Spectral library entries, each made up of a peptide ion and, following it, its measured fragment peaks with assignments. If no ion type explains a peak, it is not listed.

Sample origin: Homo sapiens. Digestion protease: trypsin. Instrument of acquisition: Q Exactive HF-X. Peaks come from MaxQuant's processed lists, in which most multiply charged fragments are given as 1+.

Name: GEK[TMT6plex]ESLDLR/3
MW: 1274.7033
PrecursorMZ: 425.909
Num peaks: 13
102.055 28 imm. E
158.093 9 y1-NH3
159.077 28 a2
175.119 32 y1
187.072 14 b2
230.171 100 intact tag
271.177 8 y2-NH3
288.204 78 y2
403.231 14 y3
516.311 5 y4
544.330 10 b3
603.347 11 y5
1089.651 7 y7
Probability: 99%

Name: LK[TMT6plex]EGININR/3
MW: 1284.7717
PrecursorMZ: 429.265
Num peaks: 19
102.055 12 imm. E
112.087 4 imm. R-NH3
158.093 4 y1-NH3
175.119 25 y1
230.171 100 intact tag
272.136 17 y2-NH3
289.163 11 y2
402.247 16 y3
471.350 25 b2
499.263 12 y4-NH3
516.290 46 y4
544.332 7 internal K[TMT6plex]EG
600.394 6 b3
629.375 8 y5
629.420 5 a4
657.416 16 b4
686.396 17 y6
815.439 7 y7
1172.697 12 y8
Probability: 99%

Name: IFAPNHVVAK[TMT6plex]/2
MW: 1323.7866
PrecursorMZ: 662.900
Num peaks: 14
110.072 40 imm. H
120.081 9 imm. F
230.171 97 intact tag
233.166 29 a2
261.161 28 b2
349.163 27 internal PNH
376.277 31 y1
447.314 51 y2
448.232 9 internal PNHV
546.383 100 y3
645.452 43 y4
782.511 27 y5
993.608 15 y7
1064.644 7 y8
Probability: 99%